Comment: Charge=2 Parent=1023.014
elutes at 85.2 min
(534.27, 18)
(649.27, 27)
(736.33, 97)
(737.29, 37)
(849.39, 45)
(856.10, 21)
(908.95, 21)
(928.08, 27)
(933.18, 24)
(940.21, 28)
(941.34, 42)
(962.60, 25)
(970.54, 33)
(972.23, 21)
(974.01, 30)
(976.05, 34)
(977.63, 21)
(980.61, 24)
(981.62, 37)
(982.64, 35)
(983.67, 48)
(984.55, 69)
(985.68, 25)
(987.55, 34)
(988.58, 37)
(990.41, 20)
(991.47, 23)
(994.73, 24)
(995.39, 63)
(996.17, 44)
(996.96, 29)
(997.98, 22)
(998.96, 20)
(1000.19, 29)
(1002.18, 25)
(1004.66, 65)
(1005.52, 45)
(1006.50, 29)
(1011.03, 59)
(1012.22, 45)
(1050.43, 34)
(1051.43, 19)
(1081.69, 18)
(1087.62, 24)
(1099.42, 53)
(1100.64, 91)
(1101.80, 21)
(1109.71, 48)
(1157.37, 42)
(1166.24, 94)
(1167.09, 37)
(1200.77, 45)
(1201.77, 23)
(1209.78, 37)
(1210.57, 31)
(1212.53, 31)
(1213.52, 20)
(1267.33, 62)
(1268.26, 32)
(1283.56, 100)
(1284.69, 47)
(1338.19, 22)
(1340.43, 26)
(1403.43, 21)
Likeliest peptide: YDFPVFLLSEESTQTLR
Estimated confidence: 55%
Precursor neutral mass: 2044.013 Da
Peak annotations: 995.39 b(8) | 1050.43 y(9) | 977.63 b(8)-H2O | 1051.43 y(9) 13C

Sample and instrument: The proteins had been digested by trypsin. Fragmentation used: CID. Low-resolution MS/MS; allow 0.5 m/z on fragment masses.